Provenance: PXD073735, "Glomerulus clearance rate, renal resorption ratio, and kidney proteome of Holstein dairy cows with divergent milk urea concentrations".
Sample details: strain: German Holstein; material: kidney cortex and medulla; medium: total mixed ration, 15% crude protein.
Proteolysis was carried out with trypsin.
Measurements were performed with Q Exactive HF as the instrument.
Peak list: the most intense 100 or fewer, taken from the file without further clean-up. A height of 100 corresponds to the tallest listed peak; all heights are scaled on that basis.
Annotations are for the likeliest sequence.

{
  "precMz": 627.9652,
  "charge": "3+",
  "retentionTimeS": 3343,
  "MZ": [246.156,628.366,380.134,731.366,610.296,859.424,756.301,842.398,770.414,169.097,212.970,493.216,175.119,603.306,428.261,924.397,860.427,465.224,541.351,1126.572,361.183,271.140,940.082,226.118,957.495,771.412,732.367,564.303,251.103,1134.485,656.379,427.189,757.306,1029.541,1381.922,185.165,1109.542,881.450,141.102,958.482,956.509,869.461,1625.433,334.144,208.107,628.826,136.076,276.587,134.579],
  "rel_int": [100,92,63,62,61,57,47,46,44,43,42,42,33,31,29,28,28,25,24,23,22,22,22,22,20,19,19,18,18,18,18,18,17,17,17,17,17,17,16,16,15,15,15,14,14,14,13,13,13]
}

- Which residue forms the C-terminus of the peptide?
  R, arginine.

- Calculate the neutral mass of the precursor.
  The value is 1880.874 Da, the product of (m/z − 1.00728) and 3.

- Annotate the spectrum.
  y1 +R at 175.119, y2 +A at 246.156, y3 +D at 361.183, y5 +EL at 603.306, y6 +Q at 731.366, y7 +Q at 859.424, y8 +V at 958.482, y9 +A at 1029.541, y10 +P at 1126.572, b6 at 756.301, b8 +PA at 924.397, y7-NH3 at 842.398, y10-NH3 at 1109.542, b10-NH3 at 1134.485, internal PA-CO at 141.102, internal PA at 169.097, internal SM(ox)V at 334.144, y6 13C at 732.367, b6 13C at 757.306, y7 13C at 860.427

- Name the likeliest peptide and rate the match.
  TC(pam)FSM(ox)VPAVQQELDAR, probability 99%

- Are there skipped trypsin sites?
  The peptide contains none.

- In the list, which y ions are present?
  y1, y2, y3, y5, y6, y7, y8, y9 and y10.